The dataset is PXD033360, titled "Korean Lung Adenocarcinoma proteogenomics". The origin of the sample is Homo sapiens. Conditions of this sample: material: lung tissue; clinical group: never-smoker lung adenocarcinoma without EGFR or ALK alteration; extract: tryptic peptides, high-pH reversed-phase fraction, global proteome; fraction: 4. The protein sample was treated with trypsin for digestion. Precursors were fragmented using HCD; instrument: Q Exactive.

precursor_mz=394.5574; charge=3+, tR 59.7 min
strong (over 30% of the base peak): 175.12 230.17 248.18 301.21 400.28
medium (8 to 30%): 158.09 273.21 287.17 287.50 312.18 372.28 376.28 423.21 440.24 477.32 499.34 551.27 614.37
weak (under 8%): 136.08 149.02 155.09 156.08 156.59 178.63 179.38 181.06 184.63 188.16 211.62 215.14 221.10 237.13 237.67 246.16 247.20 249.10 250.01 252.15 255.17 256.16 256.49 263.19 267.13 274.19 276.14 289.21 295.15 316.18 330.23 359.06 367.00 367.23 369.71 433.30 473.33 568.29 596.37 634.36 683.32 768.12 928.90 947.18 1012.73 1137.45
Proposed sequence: [+229.1629]-AVVDQQHR (very strong, 99%)
Mods: a TMT 6/10/11-plex tag on the N-terminus | Calculated mass: 1180.6516 Da | Bonds covered: 7 of 7 | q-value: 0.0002 | Source protein: Immunoglobulin superfamily member 10 (IGSF10, Q6WRI0) | Residues: 1981-1988 | Species: Homo sapiens | Measured neutral mass: 1180.650 Da | Stretches of unproven order: none
Fragment ions: 400.28: b2+; 301.21: b1+; 230.17: cleaved tag; 175.12: y1+; 551.27: y4-NH3+; 614.37: b4+; 372.28: a2+; 499.34: b3+; 312.18: y2+; 273.21: a1+; 423.21: y3-NH3+; 440.24: y3+; 158.09: y1-NH3+; 568.29: y4+; 295.15: y2-NH3+; 683.32: y5+; 276.14: y4-NH3++; 156.59: y2++